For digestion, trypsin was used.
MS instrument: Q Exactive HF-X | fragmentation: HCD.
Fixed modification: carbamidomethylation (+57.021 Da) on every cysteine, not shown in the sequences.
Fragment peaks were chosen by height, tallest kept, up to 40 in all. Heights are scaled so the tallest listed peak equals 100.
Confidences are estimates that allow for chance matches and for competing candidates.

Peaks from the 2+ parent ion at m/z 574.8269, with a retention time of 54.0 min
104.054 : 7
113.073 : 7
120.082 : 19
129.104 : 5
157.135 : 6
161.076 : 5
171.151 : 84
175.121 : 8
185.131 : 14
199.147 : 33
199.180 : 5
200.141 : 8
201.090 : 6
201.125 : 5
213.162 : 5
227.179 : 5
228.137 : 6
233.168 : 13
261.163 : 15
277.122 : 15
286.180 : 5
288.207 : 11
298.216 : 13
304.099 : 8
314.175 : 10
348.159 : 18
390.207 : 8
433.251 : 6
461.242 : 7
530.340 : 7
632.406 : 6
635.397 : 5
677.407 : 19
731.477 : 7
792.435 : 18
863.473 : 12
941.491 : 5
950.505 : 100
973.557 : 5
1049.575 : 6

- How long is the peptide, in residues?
  The peptide has 10 residues.

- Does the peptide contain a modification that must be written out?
  Nope.

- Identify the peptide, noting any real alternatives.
  * VVSADFLELR (prob. 0.99)

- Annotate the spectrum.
  950.505	y8
171.151	a2
199.147	b2
120.082	immonium F
677.407	y5
792.435	y6
261.163	internal-FL
233.168	internal-FL-CO
863.473	y7
288.207	y2
175.121	y1
390.207	internal-FLE
530.340	y4
1049.575	y9
286.180	b3